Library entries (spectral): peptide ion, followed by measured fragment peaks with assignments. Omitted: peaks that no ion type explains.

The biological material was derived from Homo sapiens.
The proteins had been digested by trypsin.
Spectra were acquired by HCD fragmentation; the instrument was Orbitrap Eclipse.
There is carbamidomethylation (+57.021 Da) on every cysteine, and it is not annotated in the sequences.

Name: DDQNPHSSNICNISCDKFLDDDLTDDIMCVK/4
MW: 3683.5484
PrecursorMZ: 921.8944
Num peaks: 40
120.08 8 imm. F
129.10 17 y1-18
130.09 9 y1-17
133.04 29 imm. C(cam)
147.11 19 y1
201.12 10 IS internal
217.08 9 TD internal
231.06 16 b2
246.18 12 y2
275.08 16 CN internal
332.11 11 TDD internal
359.12 10 b3
406.21 35 y3
473.16 13 b4
537.25 50 y4
539.25 8 y9-17(2+)
554.73 15 b10(2+)
634.75 8 b11(2+)
650.34 34 y5
691.77 9 b12(2+)
707.27 12 b6
748.31 13 b13(2+)
765.36 43 y6
794.30 10 b7
880.39 85 y7
977.37 10 b9-18
978.35 8 b9-17
981.43 100 y8
995.38 43 b9
1094.52 18 y9
1108.46 47 b10
1123.49 9 b19(2+)
1268.49 12 b11
1287.51 15 b22-17(2+)
1296.03 41 b22(2+)
1324.58 14 y11
1382.53 20 b12
1439.61 14 y12
1495.62 15 b13
1552.69 10 y13
Confidence: 99%